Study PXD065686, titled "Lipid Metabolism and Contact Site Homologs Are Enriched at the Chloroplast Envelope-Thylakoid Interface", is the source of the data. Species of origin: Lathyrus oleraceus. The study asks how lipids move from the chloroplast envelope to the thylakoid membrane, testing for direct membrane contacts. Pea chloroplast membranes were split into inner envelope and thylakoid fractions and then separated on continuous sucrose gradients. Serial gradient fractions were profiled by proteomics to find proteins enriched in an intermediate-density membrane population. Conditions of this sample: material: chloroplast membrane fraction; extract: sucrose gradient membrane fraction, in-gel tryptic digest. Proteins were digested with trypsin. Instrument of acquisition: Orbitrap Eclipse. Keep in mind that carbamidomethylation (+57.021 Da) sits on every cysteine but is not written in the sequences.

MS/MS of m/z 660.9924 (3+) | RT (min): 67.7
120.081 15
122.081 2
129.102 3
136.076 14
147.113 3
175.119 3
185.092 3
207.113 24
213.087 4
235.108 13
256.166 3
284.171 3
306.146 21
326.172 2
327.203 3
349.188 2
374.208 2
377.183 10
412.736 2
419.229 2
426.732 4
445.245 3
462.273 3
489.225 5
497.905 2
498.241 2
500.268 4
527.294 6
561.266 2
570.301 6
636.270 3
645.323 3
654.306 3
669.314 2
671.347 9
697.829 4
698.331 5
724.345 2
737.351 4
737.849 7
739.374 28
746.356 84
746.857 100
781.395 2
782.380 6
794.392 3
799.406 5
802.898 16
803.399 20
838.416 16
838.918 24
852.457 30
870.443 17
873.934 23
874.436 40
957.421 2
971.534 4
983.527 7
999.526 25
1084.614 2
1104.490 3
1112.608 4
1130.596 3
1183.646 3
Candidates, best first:
1. AYAALPSSVFEAERPGCR - confident
Modifications: only the fixed ones | Formula: C86H133N25O27S | Error: +1.5 ppm | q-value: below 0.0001 | Neutral mass: 1979.955 Da | Order not shown by the fragments: A1-Y2, S8-V9, F10-E13, P15-C17
Fragment matches: 746.857 (y13++ iso1), 746.356 (y13++), 874.436 (y16++ iso1), 207.113 (a2), 838.918 (y15++ iso1), 873.934 (y16++), 306.146 (b3), 803.399 (y14++ iso1), 838.416 (y15++), 802.898 (y14++), 120.081 (immonium F), 136.076 (immonium Y), 235.108 (b2), 377.183 (b4), 737.849 (y13-NH3++), 489.225 (y4), 698.331 (y12++ iso1), 697.829 (y12++), 737.351 (y13-H2O++), 794.392 (y14-NH3++), 175.119 (y1), 1104.490 (y9-NH3), 256.166 (int(AAL)), 185.092 (int(PS)), 654.306 (y11++), 645.323 (y5), 561.266 (y9++), 957.421 (y8-NH3), 419.229 (int(YAAL)), 349.188 (a4)
Looks chimeric with: RGEALPDIFLAQTGTGAHK (3+, m/z 661.35): 147.113 (y1), 284.171 (y2), 527.294 (b5), 570.301 (y6), 671.347 (y7), 739.374 (b7), 799.406 (y8), 852.457 (b8), 870.443 (y9), 983.527 (y10), 999.526 (b9), 1112.608 (b10), 1130.596 (y11), 1183.646 (b11)